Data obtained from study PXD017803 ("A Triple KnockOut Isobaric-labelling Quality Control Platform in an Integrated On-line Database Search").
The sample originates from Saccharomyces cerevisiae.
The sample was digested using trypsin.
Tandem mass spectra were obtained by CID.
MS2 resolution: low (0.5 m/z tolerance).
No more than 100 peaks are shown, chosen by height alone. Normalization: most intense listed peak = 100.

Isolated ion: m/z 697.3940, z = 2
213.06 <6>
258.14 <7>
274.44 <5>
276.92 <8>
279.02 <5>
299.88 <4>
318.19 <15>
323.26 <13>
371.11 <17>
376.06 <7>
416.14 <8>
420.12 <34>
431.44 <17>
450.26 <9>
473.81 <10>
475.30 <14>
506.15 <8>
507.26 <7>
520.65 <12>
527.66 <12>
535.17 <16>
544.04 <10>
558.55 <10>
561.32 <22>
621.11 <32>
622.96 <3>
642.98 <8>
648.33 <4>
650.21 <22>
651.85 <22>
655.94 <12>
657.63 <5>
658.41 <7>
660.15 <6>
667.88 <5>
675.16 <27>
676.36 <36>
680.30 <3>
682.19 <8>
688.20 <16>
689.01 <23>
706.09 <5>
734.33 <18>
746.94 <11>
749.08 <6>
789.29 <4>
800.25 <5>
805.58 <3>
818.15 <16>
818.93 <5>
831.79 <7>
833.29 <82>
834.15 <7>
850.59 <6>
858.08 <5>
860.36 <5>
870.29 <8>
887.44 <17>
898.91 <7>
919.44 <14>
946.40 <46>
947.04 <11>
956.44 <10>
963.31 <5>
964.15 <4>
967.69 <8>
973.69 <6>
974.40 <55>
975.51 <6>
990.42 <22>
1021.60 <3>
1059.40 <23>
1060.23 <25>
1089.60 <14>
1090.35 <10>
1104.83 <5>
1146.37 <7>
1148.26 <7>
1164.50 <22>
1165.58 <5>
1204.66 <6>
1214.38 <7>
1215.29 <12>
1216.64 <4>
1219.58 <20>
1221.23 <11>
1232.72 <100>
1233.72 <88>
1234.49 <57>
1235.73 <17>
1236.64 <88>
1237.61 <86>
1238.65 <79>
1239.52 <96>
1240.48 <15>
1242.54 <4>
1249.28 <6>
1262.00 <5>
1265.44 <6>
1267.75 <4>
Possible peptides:
- [+304.2054]-DSNIVILC[+57.0215]R - 99%
Modified residues: an iTRAQ 8-plex tag on the N-terminus and carbamidomethylation on C8; Chemical formula: C52[13C]7H104N17[15N]O18S; Theoretical neutral mass: 1392.7702 Da; Precursor error: +2.3 ppm; Protein match: Adenylyltransferase and sulfurtransferase UBA4 (UBA4, P38820); Protein positions: 390-398; Measured neutral mass: 1392.773 Da; Order not fixed by the main ion series: none
Labelled peaks: 420.12 is b1, 561.32 is y4, 621.11 is b3, 688.20 is p-H2O 2+, 734.33 is b4, 833.29 is b5, 834.15 is b5 M+1, 870.29 is y7-NH3, 887.44 is y7, 946.40 is b6, 956.44 is y8-H2O, 974.40 is y8, 975.51 is y8 M+1, 1059.40 is b7, 1219.58 is b8